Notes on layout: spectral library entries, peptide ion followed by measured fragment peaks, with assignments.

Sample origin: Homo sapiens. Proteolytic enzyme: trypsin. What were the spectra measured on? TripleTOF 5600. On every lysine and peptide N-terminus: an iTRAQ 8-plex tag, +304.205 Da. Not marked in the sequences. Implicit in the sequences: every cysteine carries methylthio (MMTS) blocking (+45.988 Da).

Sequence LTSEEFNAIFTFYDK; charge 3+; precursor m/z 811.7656
136.077=22 imm. Y
139.089=18
143.102=44
147.113=22
185.089=26
201.182=100
203.186=22
219.195=74
221.128=46
221.196=22
231.115=22
249.127=18
254.147=15
259.102=29
262.121=37
283.139=18
305.202=15
418.296=92 b(1)
450.329=15
451.318=92 y(1)
475.319=23
501.341=15 b(2)-H2O
519.348=29 b(2)
563.283=26
566.338=41 y(2)
566.384=16
589.349=11
598.821=75
599.305=37
606.388=15 b(3)
618.378=11
729.412=82 y(3)
735.432=27 b(4)
863.442=12
864.393=11
864.465=88 b(5)
865.498=29
876.464=30 y(4)
976.548=11
977.504=29
1011.535=33 b(6)
1011.580=9
1124.577=37 y(6)
1125.518=15
1125.601=30
1152.596=7
1169.589=7
1196.582=73
1196.669=18
1197.601=15
1216.727=7
1309.697=18 b(9)
1316.762=7
1402.782=7
1475.883=7
1540.828=4
1587.724=4
2433.948=11
Conf.: 99%

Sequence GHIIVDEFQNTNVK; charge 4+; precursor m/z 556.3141
101.071=5 imm. Q
102.055=2 imm. E
103.054=3
110.071=19 imm. H
129.065=3
129.101=3
139.087=3
141.095=10
143.102=12
145.104=13
147.108=8
149.114=3
153.108=2
159.103=4
161.110=3
163.111=3
165.100=2
169.096=2
170.094=5
171.075=4
175.118=4
181.059=7
185.165=4 internal-IV-CO
186.123=5
187.115=4
188.107=4
198.087=6 internal-NT-H2O
199.070=3
199.179=5 internal-II-CO
201.182=34
203.183=10
205.188=9
213.160=4 internal-IV
215.106=12
216.098=9 internal-NT
217.084=3 internal-DE-CO
219.191=23
221.195=9
223.201=6
225.099=3
226.081=5
227.175=3 internal-II
231.113=6
243.109=4 internal-QN
245.077=11 internal-DE
249.649=3
250.150=30 b(2)^2
259.105=4
276.134=6 internal-FQ
277.123=3
282.115=3
304.213=2
305.210=11 intact tag
313.117=3
328.184=5 internal-IVD
330.143=3 internal-NTN
344.146=8 internal-VDE
349.236=7
361.226=2
362.232=40 b(1)
373.154=3
386.746=2
392.146=7 internal-DEF
429.229=2
450.313=5
451.317=100 y(1)
461.299=4
471.292=22
471.296=10 a(2)
491.212=3 internal-VDEF
498.288=5
499.292=95 b(2)
538.293=12
550.384=29 y(2)
560.364=3
564.401=3
579.327=3
584.378=9
584.383=5 a(3)
594.339=3
612.370=49
612.373=37 b(3)
647.402=6 y(3)-NH3
664.429=22 y(3)
697.465=2 a(4)
725.461=54 b(4)
748.449=3 y(4)-NH3
765.477=4 y(4)
824.523=10
824.528=8 b(5)
845.470=3
862.506=5 y(5)-NH3
879.524=2 y(5)
939.553=32
939.557=9 b(6)
1040.602=6 a(7)
1068.593=31
1068.600=7 b(7)
1215.661=4 b(8)
1343.733=5 b(9)
Conf.: 99%

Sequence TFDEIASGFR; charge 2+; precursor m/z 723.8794
133.087=18
134.092=4
145.100=6
147.109=4
175.118=8 y(1)
177.111=9
201.183=6
203.184=4
205.188=4
219.191=6
221.195=4
247.054=2
305.152=4
305.209=3 intact tag
376.248=3
379.220=2
388.247=4
406.248=4
450.223=2
451.318=5
466.245=3 y(4)
509.318=2
537.275=5 y(5)
548.369=5
564.200=3
566.342=2
605.411=3
637.374=5
650.352=4 y(6)
668.347=8 b(3)
696.323=6
714.867=6 parent-H2O^2
769.403=3
779.347=2
779.422=9
780.407=3
797.391=9 b(4)
894.417=5 y(8)
895.470=2
910.472=5 b(5)
967.661=2
1041.539=4
1042.483=4
1099.538=2
1107.633=1
1125.574=3 b(8)
1142.485=6
1142.578=15
1143.568=1
1226.507=2
1247.633=1
1283.622=1
1288.575=1
1298.634=3
1300.659=4
1302.644=2
1304.633=4
1305.712=1
1446.755=100
Conf.: 99%

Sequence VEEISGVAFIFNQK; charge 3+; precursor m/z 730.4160
129.102=18
143.103=36
169.135=15
175.117=18
187.128=15
201.182=65
203.181=15
219.193=43
221.194=15
305.212=22 intact tag
319.192=18
374.222=11
377.179=11
380.194=11
401.225=15
404.280=30 b(1)
447.069=11
451.321=100 y(1)
469.286=11
505.330=15 a(2)
533.333=18 b(2)
545.320=15
562.328=13
570.242=11
596.327=11
600.325=11
662.338=18
662.389=15
663.377=11
693.418=40 y(3)
776.443=11
840.466=15
848.563=15
919.499=29 b(6)
920.479=7
920.534=15
922.427=7
937.505=11
943.565=7
952.482=7
953.522=7
1018.542=15
1018.603=11
1089.552=7
1089.620=16 b(8)
1090.606=7
1094.635=7
1138.613=4
1138.670=4
1236.701=11 b(9)
1237.664=7
1534.917=4
Conf.: 98%